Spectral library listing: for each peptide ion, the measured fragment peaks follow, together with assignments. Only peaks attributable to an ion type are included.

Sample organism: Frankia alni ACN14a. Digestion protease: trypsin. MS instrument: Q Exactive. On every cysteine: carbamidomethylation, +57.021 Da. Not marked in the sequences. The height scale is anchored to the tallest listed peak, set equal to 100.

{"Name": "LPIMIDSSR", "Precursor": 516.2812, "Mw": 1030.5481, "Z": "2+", "data": {"918.468": [6, "y(8)+"], "821.419": [27, "y(7)+"], "708.335": [56, "y(6)+"], "577.295": [22, "y(5)+"], "464.210": [11, "y(4)+"], "459.739": [21, "y(8)++"], "349.184": [15, "y(3)+"], "342.184": [8, "internal PIM"], "324.229": [4, "b(3)+"], "262.152": [10, "y(2)+"], "245.128": [4, "y(2)-NH3+"], "211.144": [42, "b(2)+"], "183.149": [57, "a(2)+"], "175.119": [34, "y(1)+"], "158.092": [8, "y(1)-NH3+"], "112.087": [4, "immonium R-NH3"], "88.040": [4, "immonium D"], "86.097": [100, "immonium L/I"]}}
Probability: 0.99

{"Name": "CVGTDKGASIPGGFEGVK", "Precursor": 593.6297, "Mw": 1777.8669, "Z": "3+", "data": {"1118.588": [6, "y(12)+"], "989.481": [32, "b(10)+"], "876.387": [18, "b(9)+"], "858.377": [14, "b(9)-H2O+"], "790.410": [100, "y(8)+"], "789.349": [5, "b(8)+"], "772.396": [4, "y(8)-H2O+"], "760.898": [5, "y(16)++ 13C"], "760.394": [5, "y(16)++"], "693.357": [33, "y(7)+"], "636.334": [9, "y(6)+"], "545.235": [6, "internal PGGFEG"], "488.212": [9, "internal PGGFE"], "432.245": [5, "y(4)+"], "429.692": [4, "b(9)-H2O++"], "395.708": [61, "y(8)++"], "303.203": [7, "y(3)+"], "260.106": [12, "b(2)+"], "232.112": [60, "a(2)+"], "186.124": [8, "internal KG"], "155.082": [6, "internal PG"], "147.113": [10, "y(1)+"], "133.043": [7, "a(1)+"], "130.086": [6, "y(1)-NH3+"], "129.103": [16, "y(1)-H2O+"]}}
Probability: 0.99

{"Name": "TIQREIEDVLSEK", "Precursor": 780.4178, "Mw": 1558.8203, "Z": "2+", "data": {"1413.722": [28, "b(12)+"], "1385.728": [8, "a(12)+"], "1284.680": [18, "b(11)+"], "1266.669": [13, "b(11)-H2O+"], "1256.677": [6, "a(11)+"], "1197.647": [46, "b(10)+"], "1169.654": [17, "a(10)+"], "1084.564": [56, "b(9)+"], "1061.536": [4, "y(9)+"], "985.495": [100, "b(8)+"], "932.496": [3, "y(8)+"], "870.469": [17, "b(7)+"], "819.410": [7, "y(7)+"], "771.410": [27, "prec-H2O++"], "741.430": [9, "b(6)+"], "690.367": [10, "y(6)+"], "673.351": [6, "y(11)++"], "642.844": [5, "b(11)++"], "575.340": [32, "y(5)+"], "542.785": [8, "b(9)++"], "531.277": [29, "y(9)++"], "499.298": [4, "b(4)+"], "493.251": [25, "b(8)++"], "476.272": [26, "y(4)+"], "458.259": [4, "y(4)-H2O+"], "363.187": [72, "y(3)+"], "345.177": [8, "y(3)-H2O+"], "276.156": [23, "y(2)+"], "258.145": [28, "y(2)-H2O+"], "217.082": [5, "internal SE"], "215.139": [9, "b(2)+"], "213.160": [19, "internal VL"], "201.123": [6, "internal LS"], "187.144": [22, "a(2)+"], "185.165": [14, "internal VL-CO"], "173.128": [4, "internal LS-CO"], "147.113": [50, "y(1)+"], "130.086": [25, "y(1)-NH3+"], "129.102": [38, "y(1)-H2O+"]}}
Probability: 0.99

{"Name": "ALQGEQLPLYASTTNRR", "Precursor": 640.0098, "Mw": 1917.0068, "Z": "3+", "data": {"1178.622": [5, "y(10)+"], "1161.604": [12, "y(10)-NH3+"], "951.466": [4, "y(8)-NH3+"], "867.450": [32, "y(15)++"], "858.940": [30, "y(15)-NH3++"], "858.446": [9, "y(15)-H2O++"], "803.422": [100, "y(14)++"], "794.905": [3, "y(14)-NH3++"], "794.416": [5, "y(14)-H2O++"], "788.399": [4, "y(7)-NH3+"], "774.909": [13, "y(13)++"], "766.411": [3, "y(13)-H2O++ 13C"], "765.905": [2, "y(13)-H2O++"], "717.364": [3, "y(6)-NH3+"], "710.390": [23, "y(12)++"], "701.879": [8, "y(12)-NH3++"], "701.377": [2, "y(12)-H2O++"], "646.361": [18, "y(11)++"], "589.818": [68, "y(10)++"], "581.307": [5, "y(10)-NH3++"], "580.809": [2, "y(10)-H2O++"], "541.291": [3, "y(9)++"], "484.748": [4, "y(8)++"], "315.130": [15, "internal QGE"], "313.188": [3, "b(3)+"], "297.119": [3, "internal QGE-H2O"], "258.108": [4, "internal EQ"], "242.150": [4, "internal LQ"], "240.097": [2, "internal EQ-H2O"], "211.144": [2, "internal LP"], "187.071": [2, "internal GE"], "186.087": [3, "internal QG"], "185.129": [14, "b(2)+"], "183.149": [3, "internal LP-CO"], "175.119": [9, "y(1)+"], "169.061": [2, "internal GE-H2O"], "157.134": [39, "a(2)+"], "136.076": [9, "immonium Y"]}}
Probability: 0.99

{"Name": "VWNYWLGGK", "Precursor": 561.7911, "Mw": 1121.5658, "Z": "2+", "data": {"1023.503": [24, "y(8)+"], "1006.487": [6, "y(8)-NH3+"], "837.425": [100, "y(7)+"], "820.398": [14, "y(7)-NH3+"], "723.381": [41, "y(6)+"], "577.274": [9, "internal NYWL"], "503.745": [5, "y(8)-NH3++"], "464.191": [50, "internal WNY"], "400.198": [11, "b(3)+"], "374.240": [69, "y(4)+"], "350.150": [11, "internal YW"], "301.129": [19, "internal WN"], "286.155": [56, "b(2)+"], "278.113": [20, "internal NY"], "261.156": [71, "y(3)+"], "258.160": [90, "a(2)+"], "250.119": [13, "internal NY-CO"], "204.135": [13, "y(2)+"], "186.124": [5, "y(2)-H2O+"], "171.113": [17, "internal LG"], "159.092": [94, "immonium W"], "147.113": [14, "y(1)+"], "143.118": [8, "internal LG-CO"], "136.076": [16, "immonium Y"], "130.086": [6, "y(1)-NH3+"], "129.102": [26, "y(1)-H2O+"], "87.056": [6, "immonium N"], "86.097": [71, "immonium L/I"], "84.082": [8, "immonium K-NH3"]}}
Probability: 0.99

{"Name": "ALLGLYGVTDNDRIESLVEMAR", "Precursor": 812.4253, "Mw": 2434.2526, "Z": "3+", "data": {"1126.079": [29, "y(20)++"], "1069.533": [74, "y(19)++"], "1061.023": [4, "y(19)-NH3++"], "1047.554": [4, "y(9)+"], "1041.021": [18, "y(18)++"], "984.480": [100, "y(17)++"], "975.477": [4, "y(17)-H2O++"], "934.467": [4, "y(8)+"], "902.947": [86, "y(16)++"], "894.436": [3, "y(16)-NH3++"], "874.436": [13, "y(15)++"], "824.902": [25, "y(14)++"], "805.426": [7, "y(7)+"], "774.378": [6, "y(13)++"], "716.865": [25, "y(12)++"], "602.330": [14, "y(10)++"], "506.236": [3, "y(4)+"], "468.319": [5, "b(5)+"], "440.324": [8, "a(5)+"], "377.196": [6, "y(3)+"], "355.234": [20, "b(4)+"], "327.240": [6, "a(4)+"], "298.212": [4, "b(3)+"], "284.197": [9, "internal LLG"], "185.129": [27, "b(2)+"], "175.119": [12, "y(1)+"], "171.113": [5, "internal LG"]}}
Probability: 0.99